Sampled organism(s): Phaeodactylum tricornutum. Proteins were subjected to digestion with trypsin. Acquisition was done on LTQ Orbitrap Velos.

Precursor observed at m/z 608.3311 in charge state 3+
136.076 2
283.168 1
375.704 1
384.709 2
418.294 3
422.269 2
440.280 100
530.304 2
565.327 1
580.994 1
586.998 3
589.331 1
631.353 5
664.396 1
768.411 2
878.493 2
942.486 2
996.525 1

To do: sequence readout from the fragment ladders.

The precursor ion at m/z 608.3311 carries charge 3+, so its neutral mass is 1821.971 Da.

From the C-terminus, the y series, with water plus one proton (19.018) as its origin:
y ion 530.304: +511.286 = residues not identified by this step
y ion 631.353: +101.049 = T
y ion 768.411: +137.058 = H
y ion 996.525: +228.114 = a gap that fits D + L/I, or E + V (order open)
What is left from the last y ion to MH+: 826.45 = residues not identified by this step

b series (read from the N-terminus; start 1.007, a proton):
b1 418.294: +417.287 = L/I with the terminal +304.21
b2 565.327: +147.033 = M(+15.99)
b3 664.396: +99.069 = V
b5 942.486: +278.090 = a gap that fits D + Y, or F + M, or M + M(+15.99) (order open)

From b 664.396, y 996.525 and the neutral mass: 163.07 = Y
From b 942.486, y 996.525 and the neutral mass: 115.02 = D
From b 942.486, y 768.411 and the neutral mass: 113.09 = L/I

That gives (+304.21)-LM(+15.99)VYDLHT[511.286 Da]; these steps do not settle the rest. Mass does not tell L from I, so L stands for either.

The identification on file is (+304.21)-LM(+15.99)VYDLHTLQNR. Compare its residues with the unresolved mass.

511.286: LQNR, 511.287 by calculation
The whole peptide comes to 1821.971 Da, against 1821.971 measured.

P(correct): 99%
Explained peaks: 530.304 y(4), 631.353 y(5), 768.411 y(6), 384.709 y(6)++, 996.525 y(8), 418.294 b(1), 565.327 b(2), 664.396 b(3), 942.486 b(5), 375.704 y(6)-H2O++, 878.493 b(5)-CH4SO, 586.998 precursor-CH4SO+++, 136.076 imm. Y